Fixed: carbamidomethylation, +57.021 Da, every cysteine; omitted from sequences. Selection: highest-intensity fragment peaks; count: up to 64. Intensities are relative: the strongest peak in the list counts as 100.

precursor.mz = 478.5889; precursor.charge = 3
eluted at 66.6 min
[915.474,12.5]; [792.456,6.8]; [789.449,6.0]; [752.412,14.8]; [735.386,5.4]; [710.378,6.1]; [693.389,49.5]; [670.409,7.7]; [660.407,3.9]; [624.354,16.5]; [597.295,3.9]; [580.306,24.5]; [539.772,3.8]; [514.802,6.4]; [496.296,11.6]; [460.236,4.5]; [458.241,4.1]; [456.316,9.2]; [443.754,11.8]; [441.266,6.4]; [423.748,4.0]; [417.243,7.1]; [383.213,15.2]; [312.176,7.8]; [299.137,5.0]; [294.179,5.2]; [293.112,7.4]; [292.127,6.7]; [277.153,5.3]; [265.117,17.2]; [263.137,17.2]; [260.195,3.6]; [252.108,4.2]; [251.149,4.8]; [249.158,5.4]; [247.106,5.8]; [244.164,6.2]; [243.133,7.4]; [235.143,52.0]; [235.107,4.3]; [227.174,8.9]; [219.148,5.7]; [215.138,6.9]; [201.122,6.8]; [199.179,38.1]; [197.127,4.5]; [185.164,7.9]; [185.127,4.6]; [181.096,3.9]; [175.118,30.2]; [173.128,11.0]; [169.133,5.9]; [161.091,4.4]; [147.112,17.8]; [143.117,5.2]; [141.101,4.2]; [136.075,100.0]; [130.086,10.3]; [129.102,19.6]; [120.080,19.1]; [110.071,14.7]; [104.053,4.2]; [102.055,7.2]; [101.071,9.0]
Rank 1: LIEYYQQLAHR
Chance of being right: 0.99
Modified residues: none; Monoisotopic mass: 1432.7463 Da; Share of listed intensity explained: 40%; Cleavages seen: 9 of 10; Species: Sparus aurata; Measured neutral mass: 1432.745 Da; Stretches of unproven order: none
Fragment matches: imm Q 101.071, imm E 102.055, imm H 110.071, imm Y 136.075, y1 175.118, a2 199.179, b2 227.174, y2 312.176, y3 383.213, y7^2 458.241, y4 496.296, y8^2 539.772, y5 624.354, y6-NH3 735.386, y6 752.412, y7 915.474

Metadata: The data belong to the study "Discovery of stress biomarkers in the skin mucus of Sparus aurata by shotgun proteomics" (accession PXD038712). Organism: Sparus aurata. Experimental condition: material: skin mucus; treatment: hypoxia. For digestion, trypsin was used. Measured on Q Exactive.